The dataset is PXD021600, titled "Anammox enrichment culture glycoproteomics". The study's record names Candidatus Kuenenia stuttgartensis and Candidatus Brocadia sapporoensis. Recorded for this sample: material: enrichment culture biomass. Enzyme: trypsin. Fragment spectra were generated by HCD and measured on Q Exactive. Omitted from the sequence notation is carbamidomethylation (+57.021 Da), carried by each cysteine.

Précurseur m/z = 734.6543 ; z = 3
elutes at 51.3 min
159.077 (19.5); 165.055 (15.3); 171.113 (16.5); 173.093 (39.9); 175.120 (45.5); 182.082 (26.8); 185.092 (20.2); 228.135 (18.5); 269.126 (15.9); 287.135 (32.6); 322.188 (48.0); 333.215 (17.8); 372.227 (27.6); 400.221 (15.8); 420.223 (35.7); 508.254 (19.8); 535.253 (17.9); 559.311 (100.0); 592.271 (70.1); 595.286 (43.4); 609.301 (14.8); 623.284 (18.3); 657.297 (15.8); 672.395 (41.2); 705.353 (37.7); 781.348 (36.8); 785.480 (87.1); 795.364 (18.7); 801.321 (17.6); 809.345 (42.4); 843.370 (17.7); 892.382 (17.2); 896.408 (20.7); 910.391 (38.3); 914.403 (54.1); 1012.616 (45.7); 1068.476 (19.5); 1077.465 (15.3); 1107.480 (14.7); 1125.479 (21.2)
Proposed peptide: IGAYHDGEAYGGTT(+27.99)GESGEFR (confidence 55%) or IGAYHDGEAYGGTTGES(+27.99)GEFR (confidence 30%)
Neutral mass: 2200.941 Da
Fragment annotation for the first candidate: 175.120 is y1 | 322.188 is y2 | 508.254 is y4 | 595.286 is y5 | 781.348 is y7 | 910.391 is y8 | 1068.476 is y10 | 1125.479 is y11 | 171.113 is b2 | 657.297 is b6 | 843.370 is b8 | 914.403 is b9 | 1077.465 is b10 | 892.382 is y8-H2O | 1107.480 is y11-H2O